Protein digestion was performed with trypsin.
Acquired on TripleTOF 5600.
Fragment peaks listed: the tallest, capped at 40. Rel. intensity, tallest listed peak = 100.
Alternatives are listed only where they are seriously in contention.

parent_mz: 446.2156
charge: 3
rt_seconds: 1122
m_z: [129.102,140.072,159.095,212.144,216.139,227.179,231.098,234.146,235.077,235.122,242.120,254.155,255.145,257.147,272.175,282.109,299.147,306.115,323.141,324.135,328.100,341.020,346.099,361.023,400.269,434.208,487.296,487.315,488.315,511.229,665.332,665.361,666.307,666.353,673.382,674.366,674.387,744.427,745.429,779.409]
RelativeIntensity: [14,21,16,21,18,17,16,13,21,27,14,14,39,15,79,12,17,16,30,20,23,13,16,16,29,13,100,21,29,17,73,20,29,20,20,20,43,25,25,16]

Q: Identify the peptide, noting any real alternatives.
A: ETQSM(ox)AWSKPR
Reliability: almost certain, 99%

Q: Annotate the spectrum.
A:
272.175: y2
400.269: y3
487.296: y4
673.382: y5
744.427: y6
231.098: b2
255.145: y2-NH3
306.115: SM(ox)A internal
159.095: imm. W

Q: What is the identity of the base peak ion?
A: It is y4 at m/z 487.296: the last 4 residues (SKPR), charge 1+.

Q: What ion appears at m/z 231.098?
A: Ion: b2. m/z: 231.098. Corresponds to the first 2 residues (ET), charge 1+.

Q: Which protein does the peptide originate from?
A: Mitochondrial import inner membrane translocase subunit Tim23 (Timm23, Q9WTQ8), residues 102 to 112.